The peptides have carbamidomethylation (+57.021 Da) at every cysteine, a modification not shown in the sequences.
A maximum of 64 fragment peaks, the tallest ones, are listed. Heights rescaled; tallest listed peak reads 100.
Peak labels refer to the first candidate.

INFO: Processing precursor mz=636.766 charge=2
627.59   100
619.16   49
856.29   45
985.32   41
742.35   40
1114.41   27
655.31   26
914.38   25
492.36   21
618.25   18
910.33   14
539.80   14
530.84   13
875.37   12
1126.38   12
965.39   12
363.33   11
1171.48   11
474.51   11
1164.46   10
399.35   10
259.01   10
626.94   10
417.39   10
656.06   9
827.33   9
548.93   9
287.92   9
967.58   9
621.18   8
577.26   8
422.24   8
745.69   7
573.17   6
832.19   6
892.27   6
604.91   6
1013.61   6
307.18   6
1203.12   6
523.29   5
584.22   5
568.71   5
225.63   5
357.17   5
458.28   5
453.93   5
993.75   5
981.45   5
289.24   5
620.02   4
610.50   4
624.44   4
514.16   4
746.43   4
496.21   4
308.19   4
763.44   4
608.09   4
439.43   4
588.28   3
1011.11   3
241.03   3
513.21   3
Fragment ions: 287.92 b3, 363.33 y3, 399.35 b4-H2O, 417.39 b4, 492.36 y4, 513.21 b5-H2O, 514.16 b5-NH3, 548.93 y9-H2O²⁺, 618.25 b6, 627.59 precursor-H2O²⁺, 655.31 y5, 742.35 y6, 763.44 b7-H2O, 856.29 y7, 892.27 b8-H2O, 910.33 b8, 985.32 y8, 1114.41 y9, 1126.38 b10, 1171.48 y10
Putative peptide: TGEENSYETDK - 99%
Molecular formula: C51H77N13O25
Intensity explained: 55%
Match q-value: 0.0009
Protein match: Uncharacterized protein (AVEN_51538_1, A0A8X6TCS2)
Residues: 278-288
Species: Nephila pilipes
Precursor neutral mass: 1271.517 Da
Residues whose order the peaks leave open: T9-D10

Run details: Taxon: Nephila pilipes. Sample details: material: dragline silk. Peptides were generated by digestion with trypsin. The peptides were measured on LTQ Orbitrap. The fragment scans are low resolution (about ±0.5 m/z).